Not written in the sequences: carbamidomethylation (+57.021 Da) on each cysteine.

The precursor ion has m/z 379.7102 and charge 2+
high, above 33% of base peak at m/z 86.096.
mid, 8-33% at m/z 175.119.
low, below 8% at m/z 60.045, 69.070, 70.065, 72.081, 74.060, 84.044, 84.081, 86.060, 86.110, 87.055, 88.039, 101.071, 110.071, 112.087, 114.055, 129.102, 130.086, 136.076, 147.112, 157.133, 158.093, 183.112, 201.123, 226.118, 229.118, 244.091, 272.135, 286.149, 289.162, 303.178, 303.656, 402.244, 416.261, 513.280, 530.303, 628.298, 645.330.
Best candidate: IDGALNR (0.30); LDGALNR (0.30); LDGAINR (0.30)
Precursor neutral mass: 757.406 Da
Explained peaks for the first candidate: 175.119 y1 | 289.162 y2 | 402.244 y3 | 530.303 y5 | 645.330 y6 | 229.118 b2 | 158.093 y1-NH3 | 272.135 y2-NH3 | 513.280 y5-NH3 | 628.298 y6-NH3 | 201.123 a2 | 244.091 int(DGA) | 86.096 imm(L/I) | 87.055 imm(N) | 88.039 imm(D) | 112.087 imm(R-NH3)

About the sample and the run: The study covers Caenorhabditis elegans and Homo sapiens. The peptides come from proteins digested with trypsin. MS instrument: Q Exactive HF | fragmentation: HCD.